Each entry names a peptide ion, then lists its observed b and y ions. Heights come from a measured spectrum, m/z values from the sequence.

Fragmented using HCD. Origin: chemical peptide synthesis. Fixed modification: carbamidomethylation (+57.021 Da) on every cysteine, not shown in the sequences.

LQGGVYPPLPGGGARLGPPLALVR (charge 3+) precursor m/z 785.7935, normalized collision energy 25
> 175.119[3] y1
> 242.150[21] b2
> 299.171[4] b3
> 356.193[3] b4
> 455.261[10] b5
> 618.325[10] b6
> 715.377[3] b7
> 715.933[16] y15++
> 821.002[35] y17++
> 869.528[100] y18++
> 925.514[2] b9
> 951.060[39] y19++
> 1000.594[3] y20++
> 1029.105[4] y21++
> 1057.615[29] y22++

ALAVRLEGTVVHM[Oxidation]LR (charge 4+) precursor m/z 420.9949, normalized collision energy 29
> 175.119[11] y1
> 185.128[21] b2
> 256.166[3] b3
> 286.652[16] y4++
> 288.203[6] y2
> 336.187[10] y5++
> 385.721[4] y6++
> 405.745[2] b8++
> 435.238[11] y3
> 436.245[4] y7++
> 442.915[4] y11+++
> 464.755[2] y8++
> 475.938[12] y12+++
> 499.617[100] y13+++
> 537.312[16] y14+++
> 572.297[33] y4
> 671.366[17] y5
> 697.385[2] b13++
> 748.922[2] y13++
> 1326.731[2] y11

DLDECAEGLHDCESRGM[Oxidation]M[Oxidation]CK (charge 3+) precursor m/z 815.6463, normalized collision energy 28
> 229.118[53] b2
> 307.143[3] y2
> 344.145[48] b3
> 451.188[6] y7++
> 473.188[25] b4
> 595.725[20] y9++
> 633.218[10] b5
> 653.238[16] y10++
> 704.256[6] b6
> 721.768[49] y11++
> 778.310[6] y12++
> 806.820[90] y13++
> 833.298[4] b7
> 871.342[70] y14++
> 906.860[77] y15++
> 922.862[5] b16++
> 986.876[97] y16++
> 1051.397[47] y17++
> 1108.910[100] y18++
> 1140.463[5] b10

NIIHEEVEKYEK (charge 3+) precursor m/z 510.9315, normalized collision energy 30
> 147.113[29] y1
> 228.134[20] b2
> 276.155[3] y2
> 341.218[7] b3
> 439.219[13] y3
> 527.259[4] y8++
> 567.314[4] y4
> 595.788[76] y9++
> 652.330[100] y10++
> 696.356[12] y5
> 708.872[12] y11++
> 736.362[7] b6
> 795.425[4] y6
> 924.467[12] y7
> 1053.510[31] y8

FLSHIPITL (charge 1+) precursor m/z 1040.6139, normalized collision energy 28
> 233.150[2] y2
> 443.286[9] y4
> 485.251[57] b4
> 556.370[4] y5
> 598.335[100] b5
> 695.388[3] b6
> 780.461[3] y7
> 808.472[8] b7
> 909.519[3] b8

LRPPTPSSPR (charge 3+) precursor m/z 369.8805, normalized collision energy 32
> 175.119[15] y1
> 184.126[1] b3++
> 232.653[4] b4++
> 270.192[36] b2
> 272.148[24] y5++
> 272.172[8] y2
> 283.176[1] b5++
> 331.703[1] b6++
> 359.204[19] y3
> 367.245[50] b3
> 446.236[73] y4
> 497.775[3] y9++
> 543.289[100] y5
> 565.346[18] b5
> 644.336[1] y6
> 741.389[1] y7
> 838.442[1] y8